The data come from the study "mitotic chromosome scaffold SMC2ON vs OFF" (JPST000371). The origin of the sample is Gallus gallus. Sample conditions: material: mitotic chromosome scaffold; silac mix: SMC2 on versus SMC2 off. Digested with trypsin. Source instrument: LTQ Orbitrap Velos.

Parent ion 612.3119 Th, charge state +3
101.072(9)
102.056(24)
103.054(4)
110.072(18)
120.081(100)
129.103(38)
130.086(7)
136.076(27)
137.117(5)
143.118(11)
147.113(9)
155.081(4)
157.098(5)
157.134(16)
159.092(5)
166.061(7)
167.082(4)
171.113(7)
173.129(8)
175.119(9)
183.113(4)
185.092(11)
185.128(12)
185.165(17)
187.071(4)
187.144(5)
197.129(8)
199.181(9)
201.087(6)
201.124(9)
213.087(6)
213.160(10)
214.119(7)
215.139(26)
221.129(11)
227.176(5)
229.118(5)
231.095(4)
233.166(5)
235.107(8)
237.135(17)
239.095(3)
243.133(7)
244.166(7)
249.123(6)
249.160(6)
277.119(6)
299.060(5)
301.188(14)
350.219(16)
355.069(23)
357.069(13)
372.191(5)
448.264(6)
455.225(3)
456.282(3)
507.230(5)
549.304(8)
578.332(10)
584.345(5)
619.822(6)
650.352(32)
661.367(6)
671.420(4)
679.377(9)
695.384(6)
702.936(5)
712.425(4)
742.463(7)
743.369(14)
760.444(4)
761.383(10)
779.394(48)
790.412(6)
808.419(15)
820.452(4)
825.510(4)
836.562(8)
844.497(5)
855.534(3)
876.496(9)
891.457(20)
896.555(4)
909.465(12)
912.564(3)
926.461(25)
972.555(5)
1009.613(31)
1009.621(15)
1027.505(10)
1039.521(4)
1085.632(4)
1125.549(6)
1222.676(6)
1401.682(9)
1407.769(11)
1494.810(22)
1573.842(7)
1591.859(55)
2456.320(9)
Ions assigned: 147.113 y1 +K, 244.166 y2 +P, 301.188 y3 +G, 549.304 y5 +TF, 650.352 y6 +T, 779.394 y7 +E, 926.461 y8 +F, 1027.505 y9 +T, 237.135 b2 +VH, 350.219 b3 +I, 578.332 b5 +LD, 679.377 b6 +T, 808.419 b7 +E, 909.465 b8 +T, 129.103 y1-H2O, 130.086 y1-NH3, 761.383 y7-H2O, 455.225 y8-NH3++, 661.367 b6-H2O, 790.412 b7-H2O, 891.457 b8-H2O, 102.056 E immonium, 110.072 H immonium, 120.081 F immonium
What it could be:
* VHILDTETFETTFGPK [99%]
PTMs: none; Chemical formula: C84H127N19O27; Error: -0.5 ppm; Matched intensity: 41%; Cleavages seen: 12 of 15; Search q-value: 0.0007; Protein: Nucleolar GTP-binding protein 2 (GNL2, A0A8V0YQ98); Residues: 198-213; Species: Gallus gallus; Neutral mass: 1833.914 Da; Stretches of unproven order: V1-H2, L4-D5, T12-F13